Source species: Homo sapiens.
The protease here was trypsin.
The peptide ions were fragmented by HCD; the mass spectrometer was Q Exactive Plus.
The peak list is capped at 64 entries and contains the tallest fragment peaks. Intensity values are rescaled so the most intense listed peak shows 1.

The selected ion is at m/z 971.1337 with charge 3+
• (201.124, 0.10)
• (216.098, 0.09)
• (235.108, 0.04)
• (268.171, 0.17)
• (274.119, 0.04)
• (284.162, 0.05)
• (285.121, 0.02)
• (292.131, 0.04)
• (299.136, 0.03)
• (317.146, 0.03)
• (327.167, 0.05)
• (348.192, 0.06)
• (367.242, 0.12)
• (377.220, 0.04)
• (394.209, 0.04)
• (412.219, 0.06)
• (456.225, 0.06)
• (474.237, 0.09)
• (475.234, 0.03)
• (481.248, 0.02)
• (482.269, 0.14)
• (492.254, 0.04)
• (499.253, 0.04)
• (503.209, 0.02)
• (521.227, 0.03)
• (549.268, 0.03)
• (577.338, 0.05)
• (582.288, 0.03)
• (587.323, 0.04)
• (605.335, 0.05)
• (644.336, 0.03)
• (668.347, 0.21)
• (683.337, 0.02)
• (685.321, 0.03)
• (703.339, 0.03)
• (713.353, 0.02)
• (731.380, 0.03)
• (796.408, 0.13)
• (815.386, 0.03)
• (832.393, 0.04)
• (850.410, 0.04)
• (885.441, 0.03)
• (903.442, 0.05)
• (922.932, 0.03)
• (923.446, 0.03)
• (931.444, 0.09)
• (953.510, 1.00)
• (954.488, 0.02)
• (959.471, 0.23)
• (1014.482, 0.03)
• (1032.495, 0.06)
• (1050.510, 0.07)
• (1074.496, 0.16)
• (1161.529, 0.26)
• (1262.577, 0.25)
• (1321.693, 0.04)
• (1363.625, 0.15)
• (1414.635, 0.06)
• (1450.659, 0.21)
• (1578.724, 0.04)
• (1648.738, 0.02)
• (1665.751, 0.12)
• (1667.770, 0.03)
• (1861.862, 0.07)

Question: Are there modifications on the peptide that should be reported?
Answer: Yes, this peptide carries a heavy SILAC label on R27.

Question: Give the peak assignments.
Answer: 201.12 (b2), 216.10 (internal-SQ), 235.11 (internal-FS), 268.17 (y2), 284.16 (internal-PVS), 292.13 (internal-YQ), 299.14 (internal-QST-H2O), 317.15 (internal-QST), 348.19 (b3), 367.24 (y3), 412.22 (internal-PVSQ), 474.24 (b5-H2O), 482.27 (y4), 499.25 (internal-PVSQS), 577.34 (a6), 587.32 (b6-H2O), 605.34 (b6), 644.34 (b7-H2O), 668.35 (y5), 731.38 (b8-H2O), 796.41 (y6), 922.93 (y16-NH3 2+), 931.44 (y16 2+), 959.47 (y7), 1032.50 (b11-H2O), 1050.51 (b11), 1074.50 (y8), 1161.53 (y9), 1262.58 (y10), 1363.63 (y11), 1450.66 (y12), 1578.72 (y13), 1648.74 (y14-NH3), 1665.75 (y14), 1861.86 (y16)

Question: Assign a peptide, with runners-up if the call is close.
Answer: {"SIFSGIGSTAEPVSQSTTSDYQWDVSR[+6.0201]": "near certain"}

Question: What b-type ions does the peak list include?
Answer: b2, b3, b6 and b11.

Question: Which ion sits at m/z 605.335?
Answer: m/z 605.335: b6, the first 6 residues (SIFSGI), charge 1+.

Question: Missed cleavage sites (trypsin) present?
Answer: It has none.

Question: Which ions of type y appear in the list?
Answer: y2, y3, y4, y5, y6, y7, y8, y9, y10, y11, y12, y13, y14 and y16.